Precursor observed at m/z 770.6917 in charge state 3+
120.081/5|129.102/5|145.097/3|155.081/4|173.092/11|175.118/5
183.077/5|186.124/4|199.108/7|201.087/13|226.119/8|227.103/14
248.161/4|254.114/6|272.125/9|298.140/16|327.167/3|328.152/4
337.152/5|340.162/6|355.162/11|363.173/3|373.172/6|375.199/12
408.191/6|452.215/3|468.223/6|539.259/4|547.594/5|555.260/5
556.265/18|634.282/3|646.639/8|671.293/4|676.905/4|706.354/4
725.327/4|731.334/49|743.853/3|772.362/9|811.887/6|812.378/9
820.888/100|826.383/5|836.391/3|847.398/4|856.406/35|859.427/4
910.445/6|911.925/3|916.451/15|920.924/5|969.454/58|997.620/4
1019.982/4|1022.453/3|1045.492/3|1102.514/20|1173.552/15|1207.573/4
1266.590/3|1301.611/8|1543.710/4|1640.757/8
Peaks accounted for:
y1 +R	175.12
y3 +AE	375.20
y6 +SGD	634.28
y7 +P	731.33
y8 +K	859.43
y9 +G	916.45
y10 +E	1045.49
y11 +G	1102.51
y12 +A	1173.55
y13 +Q	1301.61
y15^2 +GQ	743.85
y16 +G	1543.71
y16^2	772.36
y17 +P	1640.76
y17^2	820.89
y18^2 +A	856.41
y19^2 +E	920.92
y20^2 +P	969.45
y21^2 +T	1019.98
b2 +EA	201.09
b3 +A	272.13
b4 +T	373.17
y17-H2O^2	811.89
y17-NH3^2	812.38
y18-H2O^2	847.40
y19-H2O^2	911.93
b2-H2O	183.08
b3-H2O	254.11
b4-H2O	355.16
b5-H2O	452.22
a2	173.09
int(PG)	155.08
int(GK)	186.12
int(TP)	199.11
int(APG)	226.12
int(PE)	227.10
int(PEA)	298.14
int(TPE)	328.15
int(PGGQ)	340.16
int(PGGQQ)	468.22
int(PGGQQA)	539.26
Peptide matches:
1) EAATPEAPGGQQAGEGKPSGDAER (prob. 0.99)
Formula: C93H148N30O39
Precursor mass error: +0.6 ppm
Bonds covered: 18 of 23
From protein: Uncharacterized protein (TGME49_219710, S8FZD4)
Residues: 809-832
Taxon: Toxoplasma gondii
Neutral mass: 2309.053 Da
Stretches of unproven order: E1-A2, G10-Q11, S19-D21, A22-E23

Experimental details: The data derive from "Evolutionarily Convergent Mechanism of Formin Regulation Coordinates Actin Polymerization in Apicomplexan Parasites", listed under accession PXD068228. The biological material was derived from Toxoplasma gondii ME49. Enzyme: trypsin. Which instrument? Orbitrap Eclipse.